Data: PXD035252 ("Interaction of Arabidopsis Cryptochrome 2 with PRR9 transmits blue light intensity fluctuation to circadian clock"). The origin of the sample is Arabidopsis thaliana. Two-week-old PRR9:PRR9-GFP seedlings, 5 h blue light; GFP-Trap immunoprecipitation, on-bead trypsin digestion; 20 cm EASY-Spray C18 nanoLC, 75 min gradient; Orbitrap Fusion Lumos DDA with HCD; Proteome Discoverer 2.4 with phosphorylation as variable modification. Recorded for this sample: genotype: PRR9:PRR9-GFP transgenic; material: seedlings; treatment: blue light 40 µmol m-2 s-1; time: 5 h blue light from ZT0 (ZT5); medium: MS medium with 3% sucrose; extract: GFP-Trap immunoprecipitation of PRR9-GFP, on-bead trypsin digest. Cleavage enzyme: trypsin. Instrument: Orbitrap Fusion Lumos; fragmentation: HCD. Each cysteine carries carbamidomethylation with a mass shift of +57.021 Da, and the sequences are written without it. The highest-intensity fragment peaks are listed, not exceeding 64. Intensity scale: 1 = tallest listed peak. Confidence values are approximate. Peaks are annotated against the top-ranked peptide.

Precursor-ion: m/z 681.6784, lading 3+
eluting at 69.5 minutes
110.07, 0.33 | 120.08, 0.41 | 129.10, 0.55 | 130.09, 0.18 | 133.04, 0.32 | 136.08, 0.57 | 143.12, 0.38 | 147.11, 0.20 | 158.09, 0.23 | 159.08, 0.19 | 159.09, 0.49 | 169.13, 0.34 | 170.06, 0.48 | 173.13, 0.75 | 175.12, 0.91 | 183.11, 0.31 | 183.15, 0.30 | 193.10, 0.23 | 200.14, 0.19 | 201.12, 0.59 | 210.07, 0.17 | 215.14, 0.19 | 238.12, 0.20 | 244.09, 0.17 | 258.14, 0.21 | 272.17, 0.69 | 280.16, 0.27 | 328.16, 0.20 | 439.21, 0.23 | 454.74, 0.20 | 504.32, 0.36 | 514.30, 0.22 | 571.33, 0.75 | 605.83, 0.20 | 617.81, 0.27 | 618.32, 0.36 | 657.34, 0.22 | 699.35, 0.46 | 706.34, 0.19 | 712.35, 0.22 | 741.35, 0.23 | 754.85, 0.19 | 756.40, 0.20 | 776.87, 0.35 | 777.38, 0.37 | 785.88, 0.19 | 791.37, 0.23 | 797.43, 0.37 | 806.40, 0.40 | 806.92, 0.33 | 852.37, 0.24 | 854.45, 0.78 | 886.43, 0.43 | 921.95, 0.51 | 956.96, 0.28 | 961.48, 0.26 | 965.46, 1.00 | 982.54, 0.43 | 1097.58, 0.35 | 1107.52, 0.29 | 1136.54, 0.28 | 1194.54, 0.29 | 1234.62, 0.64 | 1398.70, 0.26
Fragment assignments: 175.12 y_1, 571.33 y_4, 797.43 y_6, 854.45 y_7, 982.54 y_8, 1097.58 y_9, 1234.62 y_10, 617.81 y_10++, 699.35 y_11++, 806.40 y_13++, 886.43 y_14++, 921.95 y_15++, 965.46 y_16++, 201.12 b_2, 158.09 y_1-NH3, 956.96 y_16-NH3++, 183.11 b_2-H2O, 791.37 b_7-H2O, 776.87 b_14-NH3++, 173.13 a_2, 159.08 int(SA), 215.14 int(TL), 110.07 imm(H), 133.04 imm(C(cam)), 136.08 imm(Y), 159.09 imm(W)
Top hit: ISACTLYHDKGPEPWLR 99%
Formula: C92H139N25O26S; Precursor error: +4.4 ppm; Backbone bonds with an ion: 12 of 16; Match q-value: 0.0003; Neutral mass: 2042.013 Da; Stretches of unproven order: T5-L6, P12-E13, P14-L16